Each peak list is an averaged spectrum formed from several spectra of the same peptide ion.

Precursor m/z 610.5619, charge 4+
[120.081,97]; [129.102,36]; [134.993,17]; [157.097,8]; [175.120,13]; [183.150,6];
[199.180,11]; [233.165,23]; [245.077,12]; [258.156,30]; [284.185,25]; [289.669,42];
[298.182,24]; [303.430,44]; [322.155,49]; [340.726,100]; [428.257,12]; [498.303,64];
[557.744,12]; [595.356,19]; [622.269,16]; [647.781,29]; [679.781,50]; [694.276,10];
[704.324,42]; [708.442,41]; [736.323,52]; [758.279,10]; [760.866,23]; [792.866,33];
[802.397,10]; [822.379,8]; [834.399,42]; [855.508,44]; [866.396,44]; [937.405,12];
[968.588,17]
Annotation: {"175.12": "y1", "322.16": "y2", "758.28": "y6", "557.74": "y9++", "622.27": "y10++", "679.78": "y11++", "736.32": "y12++", "792.87": "y13++", "866.40": "y14++", "157.10": "b2", "498.30": "b5", "595.36": "b6", "298.18": "b6++", "708.44": "b7", "855.51": "b8", "428.26": "b8++", "968.59": "b9", "258.16": "y2-CH4SO", "694.28": "y6-CH4SO", "822.38": "y7-CH4SO", "937.41": "y8-CH4SO", "647.78": "y11-CH4SO++", "704.32": "y12-CH4SO++", "760.87": "y13-CH4SO++", "834.40": "y14-CH4SO++", "289.67": "b6-NH3++", "129.10": "a2", "245.08": "internal-DE", "120.08": "F immonium"}
Proposed peptides: {"VGVKNPLFLLDEIDKM(ox)SSDM(ox)R": "firm, 99%"}
Modifications: oxidation on M16 and oxidation on M20
Chemical formula: C105H175N27O35S2
Calculated mass: 2438.2185 Da
Explained intensity: 79%
Cleavages seen: 12 of 20
Source protein: Lon protease (lon, P0A9M0)
Position in protein: 413-433

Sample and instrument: Organism of origin: Escherichia coli. Fragmentation used: HCD.